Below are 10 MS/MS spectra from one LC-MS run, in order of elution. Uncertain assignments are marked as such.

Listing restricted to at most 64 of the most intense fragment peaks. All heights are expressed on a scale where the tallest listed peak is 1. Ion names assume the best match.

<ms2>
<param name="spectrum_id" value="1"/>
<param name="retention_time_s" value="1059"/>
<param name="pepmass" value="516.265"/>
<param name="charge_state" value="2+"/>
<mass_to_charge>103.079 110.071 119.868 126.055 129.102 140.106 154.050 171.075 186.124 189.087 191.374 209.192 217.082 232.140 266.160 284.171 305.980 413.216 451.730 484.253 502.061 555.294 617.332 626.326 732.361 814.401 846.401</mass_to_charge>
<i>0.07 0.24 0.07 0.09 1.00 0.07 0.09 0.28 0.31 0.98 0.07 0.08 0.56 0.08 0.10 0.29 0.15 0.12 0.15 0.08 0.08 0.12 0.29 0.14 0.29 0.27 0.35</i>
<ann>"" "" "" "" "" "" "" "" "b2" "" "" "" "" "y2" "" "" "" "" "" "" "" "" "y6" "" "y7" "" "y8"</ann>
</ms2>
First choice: GKNDGTVQGR (confidence 90%)
Probable second peptide in the scan: SESTAAAEHK (2+, m/z 515.74): b2 217.082, y2 284.171, y3 413.216, y4 484.253, y6 626.326, y8 814.401

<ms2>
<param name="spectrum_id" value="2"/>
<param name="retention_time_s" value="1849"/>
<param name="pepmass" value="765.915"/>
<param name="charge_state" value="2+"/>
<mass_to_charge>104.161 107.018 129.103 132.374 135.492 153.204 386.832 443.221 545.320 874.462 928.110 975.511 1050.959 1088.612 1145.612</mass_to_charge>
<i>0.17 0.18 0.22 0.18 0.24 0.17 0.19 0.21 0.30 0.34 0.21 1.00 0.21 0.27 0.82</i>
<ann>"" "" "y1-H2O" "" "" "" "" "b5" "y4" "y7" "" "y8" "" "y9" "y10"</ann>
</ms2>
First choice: VSAQGITLTDNQRK (confidence 90%)

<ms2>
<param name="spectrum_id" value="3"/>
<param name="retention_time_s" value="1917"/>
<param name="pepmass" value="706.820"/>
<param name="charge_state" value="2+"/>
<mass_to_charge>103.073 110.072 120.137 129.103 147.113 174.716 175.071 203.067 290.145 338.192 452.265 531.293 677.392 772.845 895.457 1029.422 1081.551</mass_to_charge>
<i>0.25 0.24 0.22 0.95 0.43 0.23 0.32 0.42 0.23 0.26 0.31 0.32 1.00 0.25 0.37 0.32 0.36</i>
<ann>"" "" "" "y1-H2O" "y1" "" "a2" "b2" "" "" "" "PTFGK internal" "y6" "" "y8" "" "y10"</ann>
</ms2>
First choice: SDEGESMPTFGKK (confidence 90%)

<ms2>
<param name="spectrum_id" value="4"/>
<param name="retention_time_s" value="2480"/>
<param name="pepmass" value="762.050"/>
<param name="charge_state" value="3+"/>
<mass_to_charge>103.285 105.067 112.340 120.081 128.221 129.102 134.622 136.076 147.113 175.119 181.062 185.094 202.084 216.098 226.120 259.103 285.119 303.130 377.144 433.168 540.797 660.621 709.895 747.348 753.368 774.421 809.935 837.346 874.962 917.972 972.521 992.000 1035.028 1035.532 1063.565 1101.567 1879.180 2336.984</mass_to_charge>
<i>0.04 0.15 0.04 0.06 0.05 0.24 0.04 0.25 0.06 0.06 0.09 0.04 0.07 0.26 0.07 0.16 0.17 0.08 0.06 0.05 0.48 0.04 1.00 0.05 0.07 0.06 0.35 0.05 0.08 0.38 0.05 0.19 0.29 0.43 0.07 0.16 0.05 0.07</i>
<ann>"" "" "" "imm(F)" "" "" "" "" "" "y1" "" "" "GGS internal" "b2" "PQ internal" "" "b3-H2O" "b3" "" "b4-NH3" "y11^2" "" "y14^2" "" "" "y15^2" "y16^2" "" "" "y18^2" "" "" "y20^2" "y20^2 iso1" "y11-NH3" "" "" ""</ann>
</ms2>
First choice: SQSFSEAEPQLPPAPVRGGSSR (confidence 90%)

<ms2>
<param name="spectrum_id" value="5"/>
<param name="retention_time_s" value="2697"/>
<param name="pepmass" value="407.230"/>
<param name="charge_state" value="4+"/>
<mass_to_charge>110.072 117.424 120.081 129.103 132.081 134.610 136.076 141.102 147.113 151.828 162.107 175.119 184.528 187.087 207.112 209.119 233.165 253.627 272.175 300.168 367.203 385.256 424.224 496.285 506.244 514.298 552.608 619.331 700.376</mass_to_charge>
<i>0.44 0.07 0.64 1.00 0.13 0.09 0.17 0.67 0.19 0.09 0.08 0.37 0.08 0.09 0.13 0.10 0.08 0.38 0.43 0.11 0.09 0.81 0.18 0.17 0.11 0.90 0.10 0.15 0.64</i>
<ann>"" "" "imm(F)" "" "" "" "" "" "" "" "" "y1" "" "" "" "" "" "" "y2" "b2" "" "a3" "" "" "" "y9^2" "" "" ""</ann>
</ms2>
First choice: WLLWPMLFPVAPR (confidence 55%); or WAGVSLDQSALLPLR (confidence 5%); or something unlisted (confidence 40%)

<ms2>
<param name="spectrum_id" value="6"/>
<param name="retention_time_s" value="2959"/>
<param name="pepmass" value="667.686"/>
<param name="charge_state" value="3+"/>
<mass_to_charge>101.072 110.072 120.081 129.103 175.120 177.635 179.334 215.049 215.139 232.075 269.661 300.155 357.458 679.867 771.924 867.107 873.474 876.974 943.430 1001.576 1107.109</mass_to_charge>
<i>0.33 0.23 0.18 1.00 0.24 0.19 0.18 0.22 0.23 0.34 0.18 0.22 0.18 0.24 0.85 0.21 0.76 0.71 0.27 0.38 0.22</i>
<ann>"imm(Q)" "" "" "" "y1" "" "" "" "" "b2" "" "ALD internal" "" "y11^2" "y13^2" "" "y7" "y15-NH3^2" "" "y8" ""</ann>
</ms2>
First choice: AC[Carbamidomethyl]QVALDEIKAEIEKQR (confidence 90%)

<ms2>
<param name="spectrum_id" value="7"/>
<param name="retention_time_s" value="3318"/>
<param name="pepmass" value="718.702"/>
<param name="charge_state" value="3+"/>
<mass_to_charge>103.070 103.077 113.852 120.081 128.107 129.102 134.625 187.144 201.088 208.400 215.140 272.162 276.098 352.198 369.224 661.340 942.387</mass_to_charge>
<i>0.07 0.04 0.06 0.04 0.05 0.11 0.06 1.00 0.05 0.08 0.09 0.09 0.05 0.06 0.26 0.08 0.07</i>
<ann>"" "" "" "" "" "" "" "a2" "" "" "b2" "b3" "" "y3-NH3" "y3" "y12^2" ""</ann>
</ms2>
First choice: TIGVMTMVHGDNM[Oxidation]GLVLPPR (confidence 50%); or something unlisted (confidence 50%)

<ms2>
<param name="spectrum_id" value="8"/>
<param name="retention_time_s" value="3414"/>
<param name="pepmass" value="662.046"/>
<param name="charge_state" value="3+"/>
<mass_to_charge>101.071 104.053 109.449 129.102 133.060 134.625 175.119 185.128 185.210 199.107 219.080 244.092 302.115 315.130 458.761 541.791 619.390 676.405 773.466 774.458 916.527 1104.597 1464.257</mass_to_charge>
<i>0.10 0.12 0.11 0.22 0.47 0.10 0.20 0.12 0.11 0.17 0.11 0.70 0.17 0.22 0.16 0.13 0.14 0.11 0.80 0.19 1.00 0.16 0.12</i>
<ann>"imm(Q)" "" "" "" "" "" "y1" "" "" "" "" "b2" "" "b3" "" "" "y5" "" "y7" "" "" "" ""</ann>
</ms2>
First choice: DQAIALLKDKDPGAFLIR (confidence 90%)

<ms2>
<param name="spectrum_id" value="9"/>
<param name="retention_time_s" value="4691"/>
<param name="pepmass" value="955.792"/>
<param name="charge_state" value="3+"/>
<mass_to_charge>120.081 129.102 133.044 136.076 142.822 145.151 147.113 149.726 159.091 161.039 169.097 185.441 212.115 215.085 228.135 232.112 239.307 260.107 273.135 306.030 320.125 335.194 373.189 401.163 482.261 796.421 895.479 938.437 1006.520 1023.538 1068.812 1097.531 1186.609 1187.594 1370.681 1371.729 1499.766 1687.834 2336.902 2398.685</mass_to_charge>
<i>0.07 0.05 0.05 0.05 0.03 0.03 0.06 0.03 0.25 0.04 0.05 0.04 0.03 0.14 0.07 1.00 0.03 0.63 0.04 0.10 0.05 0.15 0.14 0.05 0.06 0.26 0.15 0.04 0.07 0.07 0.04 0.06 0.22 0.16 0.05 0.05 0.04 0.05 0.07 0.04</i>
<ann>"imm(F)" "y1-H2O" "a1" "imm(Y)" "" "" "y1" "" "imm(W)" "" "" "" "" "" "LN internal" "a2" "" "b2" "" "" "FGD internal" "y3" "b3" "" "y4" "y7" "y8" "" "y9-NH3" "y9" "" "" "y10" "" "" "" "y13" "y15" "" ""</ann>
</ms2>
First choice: C[Carbamidomethyl]VLNWFGDWSTEALYQVGKEFTSK (confidence 90%)

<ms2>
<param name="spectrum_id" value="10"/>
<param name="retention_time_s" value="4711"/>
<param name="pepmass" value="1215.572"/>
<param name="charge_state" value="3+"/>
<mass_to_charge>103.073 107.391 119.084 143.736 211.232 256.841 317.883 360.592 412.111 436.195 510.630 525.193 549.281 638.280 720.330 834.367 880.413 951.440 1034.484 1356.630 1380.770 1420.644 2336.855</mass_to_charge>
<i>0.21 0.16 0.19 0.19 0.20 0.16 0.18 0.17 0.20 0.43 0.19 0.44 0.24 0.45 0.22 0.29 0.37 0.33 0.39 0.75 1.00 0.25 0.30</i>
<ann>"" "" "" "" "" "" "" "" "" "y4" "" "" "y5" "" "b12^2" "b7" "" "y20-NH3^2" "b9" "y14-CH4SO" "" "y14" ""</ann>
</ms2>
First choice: AFDRNTESLFEELSSAGSGLIGDVDEGADLLGM[Oxidation]GR (confidence 60%); or something unlisted (confidence 40%)

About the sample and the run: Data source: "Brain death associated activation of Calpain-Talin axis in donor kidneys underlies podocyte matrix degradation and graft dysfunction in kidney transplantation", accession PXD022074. The sample is from Homo sapiens. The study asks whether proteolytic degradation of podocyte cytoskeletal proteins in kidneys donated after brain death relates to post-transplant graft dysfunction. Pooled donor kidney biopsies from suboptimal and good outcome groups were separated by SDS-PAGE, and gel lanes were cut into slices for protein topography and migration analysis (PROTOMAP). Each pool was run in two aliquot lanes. Conditions of this sample: run type: fraction series; material: kidney cortex biopsy, pooled; fraction: gel slice 05. The protease here was trypsin. The mass spectrometer used for acquisition was Q Exactive HF.